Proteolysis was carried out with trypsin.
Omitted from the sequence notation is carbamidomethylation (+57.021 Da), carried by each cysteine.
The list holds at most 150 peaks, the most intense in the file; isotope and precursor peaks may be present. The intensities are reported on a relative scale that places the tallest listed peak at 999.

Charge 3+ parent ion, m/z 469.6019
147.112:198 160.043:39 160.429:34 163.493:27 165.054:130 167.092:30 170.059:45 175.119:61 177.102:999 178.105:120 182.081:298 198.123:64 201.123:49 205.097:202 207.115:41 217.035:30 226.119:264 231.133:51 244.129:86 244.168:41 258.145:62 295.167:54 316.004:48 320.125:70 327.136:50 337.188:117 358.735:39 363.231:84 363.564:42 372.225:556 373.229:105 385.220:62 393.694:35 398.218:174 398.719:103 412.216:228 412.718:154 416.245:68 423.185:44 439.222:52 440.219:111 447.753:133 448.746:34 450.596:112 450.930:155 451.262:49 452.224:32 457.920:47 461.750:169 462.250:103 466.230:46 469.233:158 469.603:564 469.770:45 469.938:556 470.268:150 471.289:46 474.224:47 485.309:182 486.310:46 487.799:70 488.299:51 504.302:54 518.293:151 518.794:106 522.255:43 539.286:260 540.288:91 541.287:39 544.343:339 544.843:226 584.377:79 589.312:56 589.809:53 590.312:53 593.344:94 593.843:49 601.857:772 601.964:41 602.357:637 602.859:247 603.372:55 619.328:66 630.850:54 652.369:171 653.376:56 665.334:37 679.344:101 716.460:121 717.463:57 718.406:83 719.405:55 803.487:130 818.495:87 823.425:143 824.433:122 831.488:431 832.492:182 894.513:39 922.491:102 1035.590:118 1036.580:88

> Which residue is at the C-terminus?
Lysine, symbol K.

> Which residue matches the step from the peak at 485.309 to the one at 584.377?
Spacing 99.068 -> valine (V), residue mass 99.068.

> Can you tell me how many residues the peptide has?
The peptide is 12 residues long.

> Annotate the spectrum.
a2 177.102
y10^2 601.857
y10^2 isotope 602.357
parent^3 469.603
parent^3 isotope 469.938
y3 372.225
y9^2 544.343
internal-PQ 226.119
y10^2 2nd isotope 602.859
b7^2 412.216
y9^2 isotope 544.843
b2 205.097
y1 147.112
y4 485.309
b8^2 461.750
y11^3 isotope 450.930
b7^2 isotope 412.718
b9^2 518.293
parent^3 2nd isotope 470.268
b7 823.425
b7 isotope 824.433
a2 isotope 178.105
b9 1035.590
y11^3 450.596
b9^2 isotope 518.794
y3 isotope 373.229
b8^2 isotope 462.250
b8 922.491
y10-NH3^2 593.344
y7 818.495
y9^3 363.231
y5 584.377
y8^2 487.799
b3 320.125
internal-PQ-CO 198.123
internal-DLR 385.220
y2-NH3 258.145
b5 589.312
b11^2 630.850
y8^2 isotope 488.299
y10-NH3^2 isotope 593.843
y11^3 2nd isotope 451.262
y4 isotope 486.310
y9^3 isotope 363.564

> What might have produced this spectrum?
GFDLRPHVLPQK
Confidence: 0.99
Alternatives: none found